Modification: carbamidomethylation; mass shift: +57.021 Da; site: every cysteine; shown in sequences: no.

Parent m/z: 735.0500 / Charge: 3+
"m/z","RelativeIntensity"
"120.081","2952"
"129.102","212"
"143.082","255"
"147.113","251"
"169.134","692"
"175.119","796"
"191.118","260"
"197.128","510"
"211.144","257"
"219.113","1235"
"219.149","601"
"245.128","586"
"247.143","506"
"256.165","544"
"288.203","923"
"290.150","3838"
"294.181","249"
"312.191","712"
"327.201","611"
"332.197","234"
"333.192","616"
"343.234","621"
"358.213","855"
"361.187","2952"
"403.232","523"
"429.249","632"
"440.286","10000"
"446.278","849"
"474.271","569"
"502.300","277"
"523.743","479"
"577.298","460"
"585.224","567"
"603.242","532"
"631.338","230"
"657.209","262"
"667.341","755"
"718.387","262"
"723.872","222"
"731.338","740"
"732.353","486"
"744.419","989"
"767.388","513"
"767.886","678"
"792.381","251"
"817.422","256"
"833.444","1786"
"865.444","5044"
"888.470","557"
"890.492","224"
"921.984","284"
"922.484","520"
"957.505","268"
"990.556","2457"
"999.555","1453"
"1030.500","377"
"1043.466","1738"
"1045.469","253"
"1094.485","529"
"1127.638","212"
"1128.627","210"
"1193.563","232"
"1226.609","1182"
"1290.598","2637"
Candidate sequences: {"AAFALPVSGM(ox)DKPVFTDPPVK": "90%"}
Molecular formula: C102H159N23O29S
Monoisotopic mass: 2202.1395 Da
Matched intensity: 65%
Source protein: Peptidyl-prolyl cis-trans isomerase NIMA-interacting 4 (PIN4, Q9Y237)
Precursor neutral mass: 2202.128 Da
Fragment ions:
| m/z | ion |
|---|---|
| 147.113 | y1 +K |
| 343.234 | y3 +PV |
| 440.286 | y4 +P |
| 999.555 | y9 |
| 1127.638 | y10 +K |
| 723.872 | y13++ +GM(ox)D |
| 767.388 | y14++ +S |
| 865.444 | y16++ +PV |
| 921.984 | y17++ +L |
| 957.505 | y18++ +A |
| 143.082 | b2 +AA |
| 290.150 | b3 +F |
| 361.187 | b4 +A |
| 474.271 | b5 +L |
| 129.102 | y1-H2O |
| 833.444 | y16-CH4SO++ |
| 333.192 | a4 |
| 446.278 | a5 |
| 169.134 | int(PV-CO) |
| 191.118 | int(AF-CO) |
| 197.128 | int(PV) |
| 211.144 | int(LP) |
| 219.113 | int(AF) |
| 219.149 | int(VF-CO) |
| 247.143 | int(VF) |
| 294.181 | int(PPV) |
| 332.197 | int(FAL) |
| 403.232 | int(AFAL) |
| 429.249 | int(FALP) |
| 603.242 | int(PVSGM(ox)D) |
| 120.081 | immonium F |
| 767.886 | y14++ iso1 |
| 922.484 | y17++ iso1 |

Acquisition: The sample material stems from Homo sapiens. Experimental condition: run type: fraction series; strain: HEK293; material: cells; fraction: 14. The data were collected using HCD fragmentation.